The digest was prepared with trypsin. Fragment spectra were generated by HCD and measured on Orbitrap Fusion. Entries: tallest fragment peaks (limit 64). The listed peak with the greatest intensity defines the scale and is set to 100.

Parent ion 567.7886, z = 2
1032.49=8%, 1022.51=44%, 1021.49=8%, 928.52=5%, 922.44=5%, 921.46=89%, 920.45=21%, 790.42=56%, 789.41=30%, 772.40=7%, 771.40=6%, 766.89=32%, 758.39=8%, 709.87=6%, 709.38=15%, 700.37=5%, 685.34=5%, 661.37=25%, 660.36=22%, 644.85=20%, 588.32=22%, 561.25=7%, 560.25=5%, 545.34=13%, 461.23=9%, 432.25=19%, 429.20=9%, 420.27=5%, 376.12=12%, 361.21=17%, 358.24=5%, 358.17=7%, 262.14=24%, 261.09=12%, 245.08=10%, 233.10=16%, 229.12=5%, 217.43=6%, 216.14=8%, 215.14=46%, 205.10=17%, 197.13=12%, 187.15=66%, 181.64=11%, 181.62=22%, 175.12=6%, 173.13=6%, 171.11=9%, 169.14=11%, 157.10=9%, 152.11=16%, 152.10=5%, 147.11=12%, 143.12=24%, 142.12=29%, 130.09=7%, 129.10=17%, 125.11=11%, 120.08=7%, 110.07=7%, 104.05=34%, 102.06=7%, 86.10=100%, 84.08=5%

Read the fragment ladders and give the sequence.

The precursor appears at m/z 567.7886 with charge 2+; its neutral mass is 1133.563 Da.

y ions in order from the C-terminus, measured from water plus a proton (19.018):
y1 147.11: +128.09 = K
y2 262.14: +115.03 = D
y3 361.21: +99.07 = V
y4 432.25: +71.04 = A
y5 545.34: +113.09 = L/I
y6 660.36: +115.02 = D
y7 789.41: +129.05 = E
y8 920.45: +131.04 = M
y9 1021.49: +101.04 = T
Whole peptide (MH+) minus the last y ion: 113.08 = L/I

LTMEDLAVDK, calculated mass 1133.564 Da, is the peptide that was matched. The ladders do not distinguish L from I.

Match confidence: 0.99
Ions assigned: [(84.08, "imm. K-NH3"), (86.10, "imm. L/I"), (102.06, "imm. E"), (104.05, "imm. M"), (129.10, "y1-H2O"), (130.09, "y1-NH3"), (147.11, "y1"), (187.15, "a2"), (197.13, "b2-H2O"), (215.14, "b2"), (262.14, "y2"), (358.17, "EDL internal"), (361.21, "y3"), (376.12, "MED internal"), (429.20, "EDLA internal"), (432.25, "y4"), (545.34, "y5"), (660.36, "y6"), (771.40, "y7-H2O"), (789.41, "y7"), (920.45, "y8"), (1021.49, "y9")]